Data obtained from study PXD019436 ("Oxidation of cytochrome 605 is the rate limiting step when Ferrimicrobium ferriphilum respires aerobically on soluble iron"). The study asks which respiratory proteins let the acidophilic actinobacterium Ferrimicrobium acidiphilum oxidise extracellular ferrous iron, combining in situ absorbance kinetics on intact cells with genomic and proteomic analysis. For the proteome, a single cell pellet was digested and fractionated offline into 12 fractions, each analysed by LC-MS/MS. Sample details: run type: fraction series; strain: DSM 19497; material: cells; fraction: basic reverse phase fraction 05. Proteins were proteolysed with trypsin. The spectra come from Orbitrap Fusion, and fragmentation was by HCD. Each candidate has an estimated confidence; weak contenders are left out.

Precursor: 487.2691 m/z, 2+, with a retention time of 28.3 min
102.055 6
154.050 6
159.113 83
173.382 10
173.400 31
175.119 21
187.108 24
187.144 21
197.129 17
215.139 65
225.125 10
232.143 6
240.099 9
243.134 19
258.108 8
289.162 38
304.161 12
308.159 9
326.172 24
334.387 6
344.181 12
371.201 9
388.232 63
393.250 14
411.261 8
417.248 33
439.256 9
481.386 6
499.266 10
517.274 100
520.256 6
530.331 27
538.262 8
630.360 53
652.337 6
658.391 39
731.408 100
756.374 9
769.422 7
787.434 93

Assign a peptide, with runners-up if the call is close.
ELTLEVGGR
Confidence: 99%
Not ruled out: nothing close

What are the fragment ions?
mz,ion
175.119,y1
232.143,y2
289.162,y3
388.232,y4
517.274,y5
630.360,y6
731.408,y7
243.134,b2
344.181,b3
371.201,y4-NH3
499.266,y5-H2O
225.125,b2-H2O
326.172,b3-H2O
439.256,b4-H2O
102.055,a1
215.139,a2